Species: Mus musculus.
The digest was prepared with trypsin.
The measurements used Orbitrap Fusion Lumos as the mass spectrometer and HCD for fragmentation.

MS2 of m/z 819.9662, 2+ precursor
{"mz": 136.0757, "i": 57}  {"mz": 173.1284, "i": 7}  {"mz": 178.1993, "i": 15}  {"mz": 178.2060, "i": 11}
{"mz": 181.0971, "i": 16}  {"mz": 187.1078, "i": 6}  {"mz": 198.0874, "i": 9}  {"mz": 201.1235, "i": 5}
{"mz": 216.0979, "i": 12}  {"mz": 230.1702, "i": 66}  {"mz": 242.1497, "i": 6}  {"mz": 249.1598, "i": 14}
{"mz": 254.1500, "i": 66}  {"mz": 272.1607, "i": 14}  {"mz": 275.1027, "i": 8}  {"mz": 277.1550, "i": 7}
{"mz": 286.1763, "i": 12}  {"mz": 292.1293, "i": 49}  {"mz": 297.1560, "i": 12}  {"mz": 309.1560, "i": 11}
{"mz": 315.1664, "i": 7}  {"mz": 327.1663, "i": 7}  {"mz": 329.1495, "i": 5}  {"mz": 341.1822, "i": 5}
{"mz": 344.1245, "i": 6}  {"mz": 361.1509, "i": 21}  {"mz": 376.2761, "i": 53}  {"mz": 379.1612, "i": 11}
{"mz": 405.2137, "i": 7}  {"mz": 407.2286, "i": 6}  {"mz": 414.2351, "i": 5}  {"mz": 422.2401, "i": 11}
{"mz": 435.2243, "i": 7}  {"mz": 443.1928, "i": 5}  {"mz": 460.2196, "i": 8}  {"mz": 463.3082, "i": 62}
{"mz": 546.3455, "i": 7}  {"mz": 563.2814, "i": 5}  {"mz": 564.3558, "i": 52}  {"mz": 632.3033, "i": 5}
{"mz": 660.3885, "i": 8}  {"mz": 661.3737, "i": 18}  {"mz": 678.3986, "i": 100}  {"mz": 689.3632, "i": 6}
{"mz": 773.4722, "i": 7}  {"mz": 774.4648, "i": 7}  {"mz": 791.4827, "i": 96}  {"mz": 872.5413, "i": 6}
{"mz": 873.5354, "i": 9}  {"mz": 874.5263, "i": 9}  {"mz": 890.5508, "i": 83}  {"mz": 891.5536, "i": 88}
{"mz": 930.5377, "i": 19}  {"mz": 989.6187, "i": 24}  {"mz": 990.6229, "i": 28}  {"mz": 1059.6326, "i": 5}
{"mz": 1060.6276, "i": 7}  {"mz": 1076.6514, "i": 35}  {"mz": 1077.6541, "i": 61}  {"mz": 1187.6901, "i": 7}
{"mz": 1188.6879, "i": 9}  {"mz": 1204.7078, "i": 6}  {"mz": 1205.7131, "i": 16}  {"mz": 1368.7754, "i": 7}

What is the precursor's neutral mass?
1637.918 Da; that is (m/z − 1.00728) times 2.

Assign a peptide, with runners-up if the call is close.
{"ASIYQSVVINTSK[TMT6plex]": "99%"}

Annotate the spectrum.
imm(Y) 136.0757
int. SI-CO 173.1284
int. SV 187.1078
int. QS-H2O 198.0874
int. SI 201.1235
int. QS 216.0979
whole tag 230.1702
int. IY-CO 249.1598
b3-H2O 254.1500
b3 272.1607
int. IY 277.1550
int. SVV 286.1763
int. YQ 292.1293
int. QSV-H2O 297.1560
int. QSV 315.1664
int. YQS-H2O 361.1509
y1 376.2761
int. YQS 379.1612
int. IYQ 405.2137
a4 407.2286
int. QSVV 414.2351
b4 435.2243
y2 463.3082
y3-H2O 546.3455
b5 563.2814
y3 564.3558
b6-H2O 632.3033
y4-H2O 660.3885
y4-NH3 661.3737
y4 678.3986
y5-H2O 773.4722
y5 791.4827
y6-H2O 872.5413
y6 890.5508
y6 13C 891.5536
y7 989.6187
y7 13C 990.6229
y8-NH3 1059.6326
y8-NH3 13C 1060.6276
y8 1076.6514
y9-NH3 1187.6901
y9-NH3 13C 1188.6879
y9 1204.7078